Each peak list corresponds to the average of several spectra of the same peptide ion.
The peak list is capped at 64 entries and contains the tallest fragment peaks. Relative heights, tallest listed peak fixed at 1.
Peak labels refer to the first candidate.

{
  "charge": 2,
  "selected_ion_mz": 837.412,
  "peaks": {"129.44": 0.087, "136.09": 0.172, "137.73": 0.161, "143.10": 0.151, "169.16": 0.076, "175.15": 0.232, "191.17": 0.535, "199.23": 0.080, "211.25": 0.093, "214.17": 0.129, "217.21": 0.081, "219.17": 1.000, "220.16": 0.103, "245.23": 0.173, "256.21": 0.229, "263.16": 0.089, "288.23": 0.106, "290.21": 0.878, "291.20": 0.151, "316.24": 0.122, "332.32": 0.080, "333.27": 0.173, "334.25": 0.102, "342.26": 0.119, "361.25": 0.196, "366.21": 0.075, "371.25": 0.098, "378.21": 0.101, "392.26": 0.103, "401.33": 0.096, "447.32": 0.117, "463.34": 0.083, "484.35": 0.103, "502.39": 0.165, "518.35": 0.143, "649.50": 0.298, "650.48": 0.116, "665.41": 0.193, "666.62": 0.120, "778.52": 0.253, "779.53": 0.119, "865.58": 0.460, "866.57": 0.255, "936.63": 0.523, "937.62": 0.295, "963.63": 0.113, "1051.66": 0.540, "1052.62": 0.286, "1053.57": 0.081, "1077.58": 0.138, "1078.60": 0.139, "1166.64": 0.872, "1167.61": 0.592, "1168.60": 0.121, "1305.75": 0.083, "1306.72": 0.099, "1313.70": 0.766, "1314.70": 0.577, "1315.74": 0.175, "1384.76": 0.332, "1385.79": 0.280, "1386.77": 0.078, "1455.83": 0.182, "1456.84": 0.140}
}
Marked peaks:
y1 175.15
y2 288.23
y3 401.33
y4 502.39
y5 649.50
y6 778.52
y7 865.58
y8 936.63
y9 1051.66
y10 1166.64
y11 1313.70
y12 1384.76
y13 1455.83
b2 219.17
b3 290.21
b4 361.25
y4-H2O 484.35
a2 191.17
a4 333.27
y5 13C 650.48
y6 13C 779.53
y7 13C 866.57
y8 13C 937.62
y9 13C 1052.62
y10 13C 1167.61
y11 13C 1314.70
y12 13C 1385.79
y13 13C 1456.84
Candidate: FAAAFDDASEFTLLR
Confidence: very high
Alternatives: none close
Mods: none
Monoisotopic mass: 1672.8097 Da
Matched intensity: 71%
Order not shown by the fragments: F1-A2

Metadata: Sample source (organism): Zea mays. Fragmentation method: HCD. Fragment tolerance: 0.5 m/z.